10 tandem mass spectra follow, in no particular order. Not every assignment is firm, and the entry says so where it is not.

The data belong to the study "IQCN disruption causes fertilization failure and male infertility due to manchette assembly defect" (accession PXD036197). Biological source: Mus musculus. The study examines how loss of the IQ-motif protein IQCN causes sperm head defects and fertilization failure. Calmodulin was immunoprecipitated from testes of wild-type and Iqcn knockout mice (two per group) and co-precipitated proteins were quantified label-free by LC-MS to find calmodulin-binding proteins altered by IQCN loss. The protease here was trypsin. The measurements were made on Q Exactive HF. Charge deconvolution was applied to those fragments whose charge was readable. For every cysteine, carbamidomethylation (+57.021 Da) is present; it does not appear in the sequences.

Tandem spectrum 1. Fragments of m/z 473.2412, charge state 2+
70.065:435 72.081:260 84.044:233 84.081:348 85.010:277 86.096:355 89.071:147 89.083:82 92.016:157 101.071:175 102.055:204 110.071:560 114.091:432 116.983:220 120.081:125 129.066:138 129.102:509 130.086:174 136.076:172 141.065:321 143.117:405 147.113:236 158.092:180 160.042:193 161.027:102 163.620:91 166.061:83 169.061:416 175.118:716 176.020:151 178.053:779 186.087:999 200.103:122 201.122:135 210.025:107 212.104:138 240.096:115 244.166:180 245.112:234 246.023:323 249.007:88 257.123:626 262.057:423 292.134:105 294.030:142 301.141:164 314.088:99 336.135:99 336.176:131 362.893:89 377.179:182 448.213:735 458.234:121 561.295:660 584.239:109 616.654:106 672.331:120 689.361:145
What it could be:
1. ANAQLASDR, probability 0.99
Bonds covered: 6 of 8
Residues the ladder does not order: A1-N2, S7-D8
Labelled peaks:
y1	175.12
y3	377.18
y4	448.21
y5	561.30
y6	689.36
b2	186.09
b3	257.12
y6-17	672.33
y6-18^2+	336.18
b2-17	169.06
b3-17	240.10
a2	158.09
immonium Q-17	84.04
immonium L/I	86.10
immonium Q	101.07

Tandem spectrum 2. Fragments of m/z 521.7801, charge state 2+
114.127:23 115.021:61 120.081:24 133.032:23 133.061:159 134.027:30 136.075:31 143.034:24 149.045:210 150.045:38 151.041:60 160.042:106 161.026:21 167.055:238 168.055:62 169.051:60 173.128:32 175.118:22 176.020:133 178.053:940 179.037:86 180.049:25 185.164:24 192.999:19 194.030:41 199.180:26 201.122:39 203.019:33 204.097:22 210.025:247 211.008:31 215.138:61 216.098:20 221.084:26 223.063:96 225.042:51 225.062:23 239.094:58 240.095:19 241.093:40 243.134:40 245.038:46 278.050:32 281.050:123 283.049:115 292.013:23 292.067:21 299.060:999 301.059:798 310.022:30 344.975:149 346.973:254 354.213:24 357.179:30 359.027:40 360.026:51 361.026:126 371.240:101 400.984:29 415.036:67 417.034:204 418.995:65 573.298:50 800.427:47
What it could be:
1. LENISDPVR, probability 0.90
Bonds covered: 5 of 8
Residues the ladder does not order: L1-E2, S5-D6, P7-V8
Labelled peaks:
y1	175.12
y3	371.24
y5	573.30
y7	800.43
b2	243.13
b3	357.18
y3-17	354.21
a2	215.14

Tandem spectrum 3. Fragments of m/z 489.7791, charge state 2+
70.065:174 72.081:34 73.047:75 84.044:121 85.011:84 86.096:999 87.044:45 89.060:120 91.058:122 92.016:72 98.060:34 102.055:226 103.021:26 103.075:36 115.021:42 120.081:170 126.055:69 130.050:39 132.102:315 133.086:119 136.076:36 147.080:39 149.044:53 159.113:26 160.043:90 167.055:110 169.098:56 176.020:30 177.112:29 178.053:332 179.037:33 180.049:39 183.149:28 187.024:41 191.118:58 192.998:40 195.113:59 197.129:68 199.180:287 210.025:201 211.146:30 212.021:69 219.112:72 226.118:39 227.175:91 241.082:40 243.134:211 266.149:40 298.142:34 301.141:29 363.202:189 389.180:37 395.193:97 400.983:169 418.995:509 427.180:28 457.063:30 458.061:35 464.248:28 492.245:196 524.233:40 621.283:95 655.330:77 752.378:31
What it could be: no reliable match

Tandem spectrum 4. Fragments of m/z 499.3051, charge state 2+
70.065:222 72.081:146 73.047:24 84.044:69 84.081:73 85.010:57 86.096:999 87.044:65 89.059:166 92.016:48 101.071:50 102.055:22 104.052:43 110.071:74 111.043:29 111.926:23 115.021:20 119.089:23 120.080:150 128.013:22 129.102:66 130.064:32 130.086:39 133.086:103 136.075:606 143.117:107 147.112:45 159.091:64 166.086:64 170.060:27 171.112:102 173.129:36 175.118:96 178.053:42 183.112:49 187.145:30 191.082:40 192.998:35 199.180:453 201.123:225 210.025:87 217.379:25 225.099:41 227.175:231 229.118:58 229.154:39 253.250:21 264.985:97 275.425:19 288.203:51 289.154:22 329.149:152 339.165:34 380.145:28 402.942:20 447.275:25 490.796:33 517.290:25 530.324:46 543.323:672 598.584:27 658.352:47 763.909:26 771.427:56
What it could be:
1. LLIDPASLR, probability 0.55
Labelled peaks:
y1	175.12
y2	288.20
y5	543.32
y6	658.35
y7	771.43
b2	227.18
a2	199.18
p-17^2+	490.80
internal SL-28	173.13
internal SL-18	183.11
internal SL	201.12
internal ID	229.12
immonium P	70.07
immonium L/I	86.10

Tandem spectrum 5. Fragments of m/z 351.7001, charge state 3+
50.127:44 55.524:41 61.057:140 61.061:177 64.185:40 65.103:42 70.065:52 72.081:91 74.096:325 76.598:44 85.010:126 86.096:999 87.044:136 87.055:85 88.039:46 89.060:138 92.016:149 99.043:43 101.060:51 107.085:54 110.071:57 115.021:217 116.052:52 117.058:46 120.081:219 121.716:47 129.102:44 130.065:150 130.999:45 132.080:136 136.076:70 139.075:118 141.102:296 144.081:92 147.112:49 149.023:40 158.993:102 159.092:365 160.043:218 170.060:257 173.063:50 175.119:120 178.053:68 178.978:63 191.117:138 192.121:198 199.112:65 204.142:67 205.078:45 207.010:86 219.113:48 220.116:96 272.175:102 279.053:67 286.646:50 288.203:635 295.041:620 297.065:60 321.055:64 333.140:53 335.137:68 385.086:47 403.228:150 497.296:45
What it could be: no peptide assigned

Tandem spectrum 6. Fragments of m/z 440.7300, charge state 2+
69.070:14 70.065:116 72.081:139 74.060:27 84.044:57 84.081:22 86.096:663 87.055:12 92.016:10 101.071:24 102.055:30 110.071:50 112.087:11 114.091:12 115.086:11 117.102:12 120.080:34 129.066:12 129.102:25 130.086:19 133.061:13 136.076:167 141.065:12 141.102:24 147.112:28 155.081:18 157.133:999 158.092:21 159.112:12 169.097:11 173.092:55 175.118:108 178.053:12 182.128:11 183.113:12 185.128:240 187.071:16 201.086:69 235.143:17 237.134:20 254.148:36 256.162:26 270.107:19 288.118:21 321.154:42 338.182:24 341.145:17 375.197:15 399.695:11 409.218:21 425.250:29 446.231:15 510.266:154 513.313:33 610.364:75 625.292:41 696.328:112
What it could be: unidentified

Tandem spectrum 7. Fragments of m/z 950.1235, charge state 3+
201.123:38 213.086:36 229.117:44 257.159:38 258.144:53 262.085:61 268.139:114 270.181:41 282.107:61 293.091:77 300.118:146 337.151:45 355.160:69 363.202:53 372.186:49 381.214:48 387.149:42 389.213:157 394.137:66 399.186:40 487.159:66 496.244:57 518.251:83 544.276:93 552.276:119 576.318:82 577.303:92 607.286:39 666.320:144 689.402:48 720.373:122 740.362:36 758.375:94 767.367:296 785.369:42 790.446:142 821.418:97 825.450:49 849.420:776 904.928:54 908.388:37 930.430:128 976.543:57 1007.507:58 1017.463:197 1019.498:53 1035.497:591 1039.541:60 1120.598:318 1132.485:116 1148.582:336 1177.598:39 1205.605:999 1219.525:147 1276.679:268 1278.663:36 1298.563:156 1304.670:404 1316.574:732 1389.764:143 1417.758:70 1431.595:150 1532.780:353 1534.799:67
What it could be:
1. [Gln->pyro-Glu]-QRPGQGLEWIGVIDPSDSYTNYNQK, probability 0.99
Bonds covered: 18 of 24
Residues the ladder does not order: Q1-R2, P3-G6, N23-K25
Labelled peaks:
y3	389.21
y4	552.28
y5	666.32
y6	767.37
y7	930.43
y8	1017.46
y9	1132.49
y10	1219.53
y11	1316.57
y12	1431.60
b2	268.14
b6	607.29
b7	720.37
b8	849.42
b9	1035.50
b9^2+	518.25
b10	1148.58
b11	1205.61
b12	1304.67
b13	1417.76
b14	1532.78
y2-18	257.16
y2-17	258.14
y3-17	372.19
y11-18	1298.56
b14-17^2+	758.38
a9	1007.51
a12	1276.68
a13	1389.76
internal ID-28	201.12
internal DP	213.09
internal ID	229.12
internal IGV	270.18
internal DPS-18	282.11
internal DPS	300.12
internal PSDS	387.15

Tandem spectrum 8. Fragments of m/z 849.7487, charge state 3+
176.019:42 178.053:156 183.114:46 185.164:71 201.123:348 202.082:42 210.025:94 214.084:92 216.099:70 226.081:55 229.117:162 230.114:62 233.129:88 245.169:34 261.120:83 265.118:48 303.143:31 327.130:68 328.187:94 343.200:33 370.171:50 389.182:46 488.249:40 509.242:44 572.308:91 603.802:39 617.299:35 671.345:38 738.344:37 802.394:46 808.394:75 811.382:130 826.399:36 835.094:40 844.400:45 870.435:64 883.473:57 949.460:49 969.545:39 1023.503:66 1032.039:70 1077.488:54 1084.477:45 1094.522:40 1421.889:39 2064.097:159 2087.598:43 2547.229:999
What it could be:
1. SLQYSATFDSFAPGNYLLIM[Oxidation]HR, probability 0.55
Labelled peaks:
y3^2+	230.11
y4	572.31
y5^2+	343.20
y16^2+	949.46
b2	201.12
b2-18	183.11

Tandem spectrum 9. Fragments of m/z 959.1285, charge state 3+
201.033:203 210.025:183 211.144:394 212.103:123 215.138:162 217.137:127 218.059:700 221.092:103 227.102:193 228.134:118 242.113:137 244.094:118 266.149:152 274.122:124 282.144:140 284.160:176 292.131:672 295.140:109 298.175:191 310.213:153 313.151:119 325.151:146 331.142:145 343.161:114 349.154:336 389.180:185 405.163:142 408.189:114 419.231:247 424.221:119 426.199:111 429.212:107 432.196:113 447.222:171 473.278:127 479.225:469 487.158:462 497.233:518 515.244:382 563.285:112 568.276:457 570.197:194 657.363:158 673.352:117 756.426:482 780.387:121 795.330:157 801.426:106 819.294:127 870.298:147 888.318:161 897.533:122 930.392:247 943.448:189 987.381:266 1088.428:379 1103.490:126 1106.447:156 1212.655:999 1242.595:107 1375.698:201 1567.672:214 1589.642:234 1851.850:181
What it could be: no confident match

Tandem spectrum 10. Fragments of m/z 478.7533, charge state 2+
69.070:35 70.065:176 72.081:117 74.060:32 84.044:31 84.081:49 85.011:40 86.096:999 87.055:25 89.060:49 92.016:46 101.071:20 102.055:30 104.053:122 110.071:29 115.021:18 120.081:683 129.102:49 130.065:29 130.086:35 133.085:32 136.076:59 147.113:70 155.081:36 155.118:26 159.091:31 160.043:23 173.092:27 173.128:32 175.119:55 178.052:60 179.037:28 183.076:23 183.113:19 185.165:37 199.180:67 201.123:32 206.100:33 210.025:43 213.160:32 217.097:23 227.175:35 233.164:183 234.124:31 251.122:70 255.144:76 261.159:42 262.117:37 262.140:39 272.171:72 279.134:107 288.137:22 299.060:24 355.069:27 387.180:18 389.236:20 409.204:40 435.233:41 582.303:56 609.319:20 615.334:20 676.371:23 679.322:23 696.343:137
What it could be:
1. IFNFYPR, probability 0.75
Labelled peaks:
y1	175.12
y2	272.17
y3	435.23
y4	582.30
y5	696.34
b2	261.16
y2-17	255.14
y5-17	679.32
a2	233.16
internal FN-28	234.12
internal FN	262.12
immonium P	70.07
immonium L/I	86.10
immonium N	87.06
immonium F	120.08
immonium Y	136.08